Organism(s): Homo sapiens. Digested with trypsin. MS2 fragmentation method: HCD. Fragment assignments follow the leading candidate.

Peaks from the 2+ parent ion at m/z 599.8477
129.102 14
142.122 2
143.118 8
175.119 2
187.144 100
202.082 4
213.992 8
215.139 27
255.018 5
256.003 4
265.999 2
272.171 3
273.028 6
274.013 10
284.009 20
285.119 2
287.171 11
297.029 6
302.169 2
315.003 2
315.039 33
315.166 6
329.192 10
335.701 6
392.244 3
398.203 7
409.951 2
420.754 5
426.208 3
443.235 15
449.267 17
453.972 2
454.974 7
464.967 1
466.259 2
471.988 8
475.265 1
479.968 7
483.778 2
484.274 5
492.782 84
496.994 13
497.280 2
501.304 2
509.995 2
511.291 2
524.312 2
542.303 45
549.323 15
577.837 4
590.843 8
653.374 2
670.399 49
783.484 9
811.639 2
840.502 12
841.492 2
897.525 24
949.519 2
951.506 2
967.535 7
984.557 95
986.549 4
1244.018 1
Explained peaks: 175.119 y1 +R, 272.171 y2 +P, 329.192 y3 +G, 443.235 y4 +N, 542.303 y5 +V, 670.399 y6 +K, 335.701 y6^2, 783.484 y7 +I, 392.244 y7^2, 840.502 y8 +G, 420.754 y8^2, 897.525 y9 +G, 449.267 y9^2, 984.557 y10 +S, 492.782 y10^2, 549.323 y11^2 +L, 215.139 b2 +TL, 302.169 b3 +S, 426.208 y4-17, 653.374 y6-17, 967.535 y10-17, 483.778 y10-18^2, 398.203 b5-18, 511.291 b6-18, 187.144 a2, 590.843 prec-18^2, 202.082 SGG internal, 315.166 LSGG internal
What it could be:
1. TLSGGIKVNGPR: 0.99
Modified residues: none | Chemical formula: C51H91N17O16 | Theoretical neutral mass: 1197.6830 Da | Matched intensity: 74% | Neutral mass: 1197.681 Da | Residues whose order the peaks leave open: none